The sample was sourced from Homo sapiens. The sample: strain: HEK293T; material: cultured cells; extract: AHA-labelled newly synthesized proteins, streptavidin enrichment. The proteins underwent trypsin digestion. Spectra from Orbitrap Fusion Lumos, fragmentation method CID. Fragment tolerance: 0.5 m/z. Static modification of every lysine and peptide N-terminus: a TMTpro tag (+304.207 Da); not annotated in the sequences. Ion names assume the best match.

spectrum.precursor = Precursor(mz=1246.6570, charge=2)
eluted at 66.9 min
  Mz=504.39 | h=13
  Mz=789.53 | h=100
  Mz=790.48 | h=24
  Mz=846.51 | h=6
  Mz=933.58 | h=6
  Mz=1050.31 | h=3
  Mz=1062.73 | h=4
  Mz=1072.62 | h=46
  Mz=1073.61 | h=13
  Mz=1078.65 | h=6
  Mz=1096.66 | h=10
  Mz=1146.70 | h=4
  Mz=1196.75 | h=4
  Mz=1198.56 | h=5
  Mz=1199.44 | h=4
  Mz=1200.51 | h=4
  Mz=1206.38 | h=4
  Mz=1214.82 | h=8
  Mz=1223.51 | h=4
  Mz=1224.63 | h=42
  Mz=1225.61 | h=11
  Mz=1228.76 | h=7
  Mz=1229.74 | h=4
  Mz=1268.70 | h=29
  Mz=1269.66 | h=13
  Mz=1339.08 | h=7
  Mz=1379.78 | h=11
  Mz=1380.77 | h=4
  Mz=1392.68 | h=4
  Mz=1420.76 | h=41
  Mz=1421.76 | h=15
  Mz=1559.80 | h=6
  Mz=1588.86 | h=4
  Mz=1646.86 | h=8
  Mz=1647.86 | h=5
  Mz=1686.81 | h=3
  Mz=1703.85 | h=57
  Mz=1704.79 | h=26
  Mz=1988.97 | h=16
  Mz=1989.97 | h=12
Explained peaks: 789.53 = y7 | 1072.62 = y10 +PAD | 1268.70 = y12 +PV | 1559.80 = y14 +YQ | 1646.86 = y15 +S | 1988.97 = y19 | 504.39 = b2 +AQ | 846.51 = b6 | 933.58 = b7 +S | 1096.66 = b8 +Y | 1224.63 = b9 +Q | 1420.76 = b11 +PV | 1588.86 = b13 +PA | 1703.85 = b14 +D | 1379.78 = y13-17 | 1078.65 = b8-18 | 1686.81 = b14-17 | 1196.75 = a9 | 1392.68 = a11 | 790.48 = y7 13C | 1073.61 = y10 13C | 1225.61 = b9 13C | 1269.66 = y12 13C | 1380.77 = y13-17 13C | 1421.76 = b11 13C | 1647.86 = y15 13C | 1704.79 = b14 13C | 1989.97 = y19 13C
ID: AQPSSASYQPVPADPFAIVSR - 90%
Mods: only the fixed ones
Calculated monoisotopic mass: 2491.3032 Da
Explained intensity: 90%
Cleavages seen: 8 of 20
From protein: Angiomotin (AMOT, Q4VCS5)
Protein positions: 413-433
Observed mass: 2491.299 Da